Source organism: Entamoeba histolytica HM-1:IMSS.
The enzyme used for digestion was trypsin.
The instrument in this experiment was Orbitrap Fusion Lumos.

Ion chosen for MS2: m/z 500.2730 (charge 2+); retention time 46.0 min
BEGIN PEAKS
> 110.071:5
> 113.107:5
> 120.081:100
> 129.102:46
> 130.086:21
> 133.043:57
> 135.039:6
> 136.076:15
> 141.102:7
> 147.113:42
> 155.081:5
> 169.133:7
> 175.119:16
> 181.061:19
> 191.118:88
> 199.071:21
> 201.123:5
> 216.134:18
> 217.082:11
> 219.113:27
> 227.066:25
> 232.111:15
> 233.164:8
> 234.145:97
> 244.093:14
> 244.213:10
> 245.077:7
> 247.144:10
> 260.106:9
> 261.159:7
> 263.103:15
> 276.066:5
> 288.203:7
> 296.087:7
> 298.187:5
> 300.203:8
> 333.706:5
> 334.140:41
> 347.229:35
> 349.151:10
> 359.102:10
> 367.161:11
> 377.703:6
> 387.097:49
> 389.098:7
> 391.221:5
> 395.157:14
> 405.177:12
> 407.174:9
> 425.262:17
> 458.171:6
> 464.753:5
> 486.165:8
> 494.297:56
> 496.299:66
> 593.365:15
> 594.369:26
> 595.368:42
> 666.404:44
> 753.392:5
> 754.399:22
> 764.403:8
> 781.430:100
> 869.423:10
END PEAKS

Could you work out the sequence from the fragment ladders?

Charge 2+ and m/z 500.2730 put the neutral mass of the precursor at 998.531 Da.

Beginning at water plus a proton (19.018), read the y ions from the C-terminus:
y1 175.119: +156.101 = R
y2 288.203: +113.084 = L/I
y3 425.262: +137.059 = H
y4 496.299: +71.037 = A
y5 595.368: +99.069 = V
y6 666.404: +71.036 = A
y7 781.430: +115.026 = D
Remaining mass between the last y ion and MH+: 218.11 = a gap that may be A + F (this step gives no order)

b ions in order from the N-terminus, measured from a proton (1.007):
b2 219.113: +218.106 = a gap that may be A + F (this step gives no order)
b3 334.140: +115.027 = D
b4 405.177: +71.037 = A

That gives <218.106>DAVAHLR; these steps do not settle the rest. Any L could be I.

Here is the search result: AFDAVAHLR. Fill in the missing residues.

218.106 Da is AF, whose residues add up to 218.106.
Its calculated mass is 998.530 Da, and the precursor gives 998.531.

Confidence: 0.99
Ion assignments: 110.071 Imm-H, 120.081 Imm-F, 175.119 y1, 191.118 a2, 219.113 b2, 263.103 internal FD, 288.203 y2, 298.187 y5 2+, 333.706 y6 2+, 334.140 b3, 391.221 y7 2+, 405.177 b4, 425.262 y3, 464.753 y8 2+, 496.299 y4, 595.368 y5, 666.404 y6, 764.403 y7-NH3, 781.430 y7
Looks chimeric with: EDC[Carbamidomethyl]VFLSK (2+, m/z 499.24): 147.113 y1, 234.145 y2, 245.077 b2, 347.229 y3, 494.297 y4, 593.365 y5, 753.392 y6